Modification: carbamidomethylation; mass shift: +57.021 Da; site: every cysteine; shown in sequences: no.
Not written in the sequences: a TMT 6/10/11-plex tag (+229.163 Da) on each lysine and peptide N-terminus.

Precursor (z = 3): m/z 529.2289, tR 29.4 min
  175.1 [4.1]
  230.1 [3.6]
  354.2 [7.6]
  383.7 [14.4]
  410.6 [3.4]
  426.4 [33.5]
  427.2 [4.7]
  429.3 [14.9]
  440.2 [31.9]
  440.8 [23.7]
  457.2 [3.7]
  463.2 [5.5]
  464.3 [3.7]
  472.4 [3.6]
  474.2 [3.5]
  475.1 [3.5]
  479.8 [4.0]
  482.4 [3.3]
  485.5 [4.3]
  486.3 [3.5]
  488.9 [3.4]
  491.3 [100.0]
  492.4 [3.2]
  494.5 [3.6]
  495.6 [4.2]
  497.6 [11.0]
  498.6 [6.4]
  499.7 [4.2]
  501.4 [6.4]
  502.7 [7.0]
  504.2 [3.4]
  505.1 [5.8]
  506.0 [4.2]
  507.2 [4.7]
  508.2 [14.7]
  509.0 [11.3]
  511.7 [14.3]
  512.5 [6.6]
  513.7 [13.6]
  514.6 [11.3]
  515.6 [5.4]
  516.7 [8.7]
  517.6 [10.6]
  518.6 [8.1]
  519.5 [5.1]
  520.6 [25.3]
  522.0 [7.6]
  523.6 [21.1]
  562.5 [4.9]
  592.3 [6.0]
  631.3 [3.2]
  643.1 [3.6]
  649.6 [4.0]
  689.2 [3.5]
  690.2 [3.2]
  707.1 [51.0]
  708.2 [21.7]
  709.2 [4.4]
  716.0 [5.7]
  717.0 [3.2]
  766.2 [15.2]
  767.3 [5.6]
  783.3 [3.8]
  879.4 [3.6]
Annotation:
  175.1 y1 +R
  463.2 y3 +CQ
  592.3 y4 +E
  707.1 y5 +D
  354.2 y5++
  504.2 b2 +NC
  766.2 b4 +M(+15.99)D
  383.7 b4++
  879.4 b5 +I
  440.2 b5++
  497.6 b6++ +D
  523.6 precursor-H2O+++
  708.2 y5 isotope
  767.3 b4 isotope
Peptide matches:
1. NCM(+15.99)DIDECQR 99%
Modifications: oxidation on M3
Calculated monoisotopic mass: 1584.6534 Da
Bond coverage: 6 of 9
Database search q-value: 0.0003
Precursor neutral mass: 1584.665 Da
Order not fixed by the main ion series: N1-C2, M3-D4, C8-Q9

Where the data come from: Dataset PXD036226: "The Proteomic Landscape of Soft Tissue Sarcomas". The sample was sourced from Homo sapiens. Proteomic profiling of formalin-fixed paraffin-embedded tumour specimens from 321 soft tissue sarcoma patients across 11 histological subtypes, to find molecular subgroups and prognostic signatures. Samples were multiplexed with TMT 11-plex alongside a pooled reference channel and fractionated, so each run holds a mix of patients. Sample details: material: formalin-fixed paraffin-embedded tumour tissue; clinical group: soft tissue sarcoma; mixed: 10 sarcoma patient samples plus pooled reference; fraction: high-pH fraction 04. Proteins were proteolysed with trypsin. Which instrument and fragmentation? Orbitrap Fusion Lumos and CID. The fragment scans are low resolution (about ±0.5 m/z).